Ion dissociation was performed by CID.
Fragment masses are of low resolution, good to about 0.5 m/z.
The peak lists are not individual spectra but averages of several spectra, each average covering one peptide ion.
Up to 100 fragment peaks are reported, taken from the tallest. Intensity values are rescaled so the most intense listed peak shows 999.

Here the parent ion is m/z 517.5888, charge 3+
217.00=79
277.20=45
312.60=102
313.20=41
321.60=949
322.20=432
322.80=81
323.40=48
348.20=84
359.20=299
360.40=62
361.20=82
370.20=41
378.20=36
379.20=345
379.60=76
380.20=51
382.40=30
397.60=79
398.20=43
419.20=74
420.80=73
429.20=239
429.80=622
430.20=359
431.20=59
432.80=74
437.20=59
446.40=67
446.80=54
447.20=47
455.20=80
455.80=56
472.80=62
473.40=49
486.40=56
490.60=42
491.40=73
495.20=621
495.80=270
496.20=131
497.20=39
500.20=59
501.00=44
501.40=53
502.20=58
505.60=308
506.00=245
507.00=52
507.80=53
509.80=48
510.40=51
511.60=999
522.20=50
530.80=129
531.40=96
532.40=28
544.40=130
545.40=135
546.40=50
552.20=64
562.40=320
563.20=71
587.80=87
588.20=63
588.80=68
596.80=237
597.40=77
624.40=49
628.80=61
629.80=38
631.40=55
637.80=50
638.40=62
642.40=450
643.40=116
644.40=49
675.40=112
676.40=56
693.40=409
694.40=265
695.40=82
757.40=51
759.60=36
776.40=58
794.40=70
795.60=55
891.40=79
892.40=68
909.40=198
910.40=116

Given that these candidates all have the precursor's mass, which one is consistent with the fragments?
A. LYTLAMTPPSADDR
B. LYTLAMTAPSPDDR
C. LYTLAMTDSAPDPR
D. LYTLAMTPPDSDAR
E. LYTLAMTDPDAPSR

E = LYTLAMTDPDAPSR.

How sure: 99%
Peak identities: b2 at 277.20 | y6++ at 321.60 | y3 at 359.20 | y3 isotope at 360.40 | b3 at 378.20 | y7++ at 379.20 | y8++ at 429.80 | y4 at 430.20 | y4 isotope at 431.20 | b4 at 491.40 | y9++ at 495.20 | prec-H2O+++ at 511.60 | y10++ at 530.80 | b5-H2O at 544.40 | y5 at 545.40 | y5 isotope at 546.40 | b5 at 562.40 | b11++ at 596.80 | y6 at 642.40 | y6 isotope at 643.40 | b6-H2O at 675.40 | b6-H2O isotope at 676.40 | b6 at 693.40 | y7 at 757.40 | b7 at 794.40 | b8 at 909.40 | b8 isotope at 910.40